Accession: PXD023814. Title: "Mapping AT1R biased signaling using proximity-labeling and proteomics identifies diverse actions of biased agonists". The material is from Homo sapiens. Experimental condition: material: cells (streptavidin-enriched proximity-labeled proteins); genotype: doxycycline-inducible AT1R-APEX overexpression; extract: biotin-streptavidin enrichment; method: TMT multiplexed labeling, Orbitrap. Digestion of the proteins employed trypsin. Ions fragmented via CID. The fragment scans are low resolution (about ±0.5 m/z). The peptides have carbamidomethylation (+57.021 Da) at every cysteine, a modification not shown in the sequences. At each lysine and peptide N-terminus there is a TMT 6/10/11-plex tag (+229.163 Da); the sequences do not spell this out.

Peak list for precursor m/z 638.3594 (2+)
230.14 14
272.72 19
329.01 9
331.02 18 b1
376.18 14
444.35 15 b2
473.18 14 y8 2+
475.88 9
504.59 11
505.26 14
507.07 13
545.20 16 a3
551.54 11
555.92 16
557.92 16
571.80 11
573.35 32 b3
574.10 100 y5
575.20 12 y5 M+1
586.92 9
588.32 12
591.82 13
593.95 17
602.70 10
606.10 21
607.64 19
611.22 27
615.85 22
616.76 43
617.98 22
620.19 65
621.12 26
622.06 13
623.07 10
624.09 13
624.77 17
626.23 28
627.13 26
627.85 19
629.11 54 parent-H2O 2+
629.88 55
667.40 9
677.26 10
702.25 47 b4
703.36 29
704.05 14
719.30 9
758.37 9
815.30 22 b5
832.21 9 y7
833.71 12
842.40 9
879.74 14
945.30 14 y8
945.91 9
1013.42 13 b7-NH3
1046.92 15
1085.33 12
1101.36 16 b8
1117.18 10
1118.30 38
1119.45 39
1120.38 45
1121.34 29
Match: TLEELQSAR 99%
Explained intensity: 29%
Backbone bonds with an ion: 6 of 8
Neutral mass: 1274.704 Da
Residues whose order the peaks leave open: Q6-A8